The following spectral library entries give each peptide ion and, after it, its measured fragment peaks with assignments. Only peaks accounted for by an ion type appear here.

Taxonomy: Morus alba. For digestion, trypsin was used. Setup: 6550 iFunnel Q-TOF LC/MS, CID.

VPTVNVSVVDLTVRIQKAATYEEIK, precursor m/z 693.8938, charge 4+
60.044/18 = immonium S | 70.065/79 = immonium P | 72.080/100 = immonium V | 74.060/8 = y1^2+ | 84.043/8 = immonium E-18 |
84.080/22 = immonium K-17 | 86.096/51 = immonium L/I | 88.040/8 = immonium D | 129.100/9 = y1-18 | 147.110/20 = y1 |
197.127/35 = b2 | 260.193/11 = y2 | 454.227/10 = y8-17^2+ | 493.274/8 = b5-18 | 669.126/54 = y24^4+ |
669.380/74 = y24^4+ iso1 | 681.339/8 = y5 | 689.635/21 = precursor-17^4+ | 697.392/11 = b7 | 774.938/11 = y13^2+ |
792.763/14 = y21^3+ | 825.468/17 = y14^2+ | 853.435/10 = y7 | 859.487/11 = y23^3+ | 939.519/19 = y16^2+ |
989.055/15 = y17^2+ | 1010.549/8 = b10 | 1082.100/10 = y19^2+
Probability correct: 99%